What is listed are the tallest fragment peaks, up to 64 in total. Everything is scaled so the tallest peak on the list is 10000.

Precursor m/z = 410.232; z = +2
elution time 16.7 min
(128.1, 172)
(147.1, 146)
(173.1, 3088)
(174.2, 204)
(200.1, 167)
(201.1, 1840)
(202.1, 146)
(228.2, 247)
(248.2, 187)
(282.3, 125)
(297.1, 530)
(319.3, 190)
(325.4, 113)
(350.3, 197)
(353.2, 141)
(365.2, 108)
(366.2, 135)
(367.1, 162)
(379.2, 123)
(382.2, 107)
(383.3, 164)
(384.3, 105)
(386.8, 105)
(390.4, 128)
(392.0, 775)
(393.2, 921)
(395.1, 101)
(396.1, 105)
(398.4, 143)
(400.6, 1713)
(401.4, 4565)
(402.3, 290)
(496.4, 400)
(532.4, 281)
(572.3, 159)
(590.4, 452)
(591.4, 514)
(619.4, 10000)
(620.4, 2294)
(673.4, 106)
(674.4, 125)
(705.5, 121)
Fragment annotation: y5 (532.4), y6 +S (619.4), b2 +SI (201.1), b4 +SN (402.3), a2 (173.1), precursor-H2O++ (401.4), y6 isotope (620.4)
Top candidate: SISNVATK [99%]
Chemical formula: C34H62N10O13
Explained intensity: 71%
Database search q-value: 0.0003
Order taken from the database: S1-I2, V5-K8

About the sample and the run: Source organism: Clostridioides difficile 050-P50-2011. Sample details: material: cells (cytoplasmic proteome); genotype: wild type; treatment: high iron; dose: 15 µM iron; time: exponential growth phase; medium: Clostridium difficile minimal medium (CDMM). Peptides were produced with trypsin as the protease. For these measurements the instrument was LTQ Orbitrap Elite and fragmentation was done by CID. Fragment m/z values are accurate only to about 0.5.